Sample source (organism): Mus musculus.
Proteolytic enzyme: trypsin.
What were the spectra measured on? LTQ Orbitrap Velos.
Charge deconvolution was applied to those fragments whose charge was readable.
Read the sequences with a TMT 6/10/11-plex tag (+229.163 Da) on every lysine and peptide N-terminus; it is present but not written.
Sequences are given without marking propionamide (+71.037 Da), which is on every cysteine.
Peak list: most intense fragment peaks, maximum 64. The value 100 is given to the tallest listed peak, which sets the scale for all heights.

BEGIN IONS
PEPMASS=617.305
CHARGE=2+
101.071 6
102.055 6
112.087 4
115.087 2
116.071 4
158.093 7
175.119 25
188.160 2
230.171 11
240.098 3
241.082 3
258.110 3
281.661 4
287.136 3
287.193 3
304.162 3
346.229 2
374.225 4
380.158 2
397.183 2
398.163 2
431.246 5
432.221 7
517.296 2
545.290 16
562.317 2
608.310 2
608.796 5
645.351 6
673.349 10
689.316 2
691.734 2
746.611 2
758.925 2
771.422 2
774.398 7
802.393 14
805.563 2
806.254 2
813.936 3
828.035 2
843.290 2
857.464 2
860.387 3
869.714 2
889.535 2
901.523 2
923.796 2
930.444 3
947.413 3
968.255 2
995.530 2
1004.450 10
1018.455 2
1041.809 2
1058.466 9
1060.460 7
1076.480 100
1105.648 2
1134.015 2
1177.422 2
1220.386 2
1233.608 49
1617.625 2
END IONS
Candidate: GSGNQEQER
Estimated confidence: confident
Formula: C45[13C]4H81N16[15N]O20
Monoisotopic mass: 1232.5948 Da
Matched intensity: 50%
Bond coverage: 8 of 8
Explained peaks:
| m/z | ion |
|---|---|
| 101.07 | immonium Q |
| 102.06 | immonium E |
| 112.09 | immonium R-NH3 |
| 158.09 | y1-NH3 |
| 175.12 | y1 |
| 230.17 | tag ion |
| 287.14 | y2-NH3 |
| 287.19 | b1 |
| 304.16 | y2 |
| 346.23 | a2 |
| 374.23 | b2 |
| 431.25 | b3 |
| 432.22 | y3 |
| 517.30 | a4 |
| 545.29 | b4 |
| 608.80 | p-NH3^2 |
| 645.35 | a5 |
| 673.35 | b5 |
| 774.40 | a6 |
| 802.39 | b6 |
| 860.39 | y7 |
| 930.44 | b7 |
| 947.41 | y8 |
| 1233.61 | p |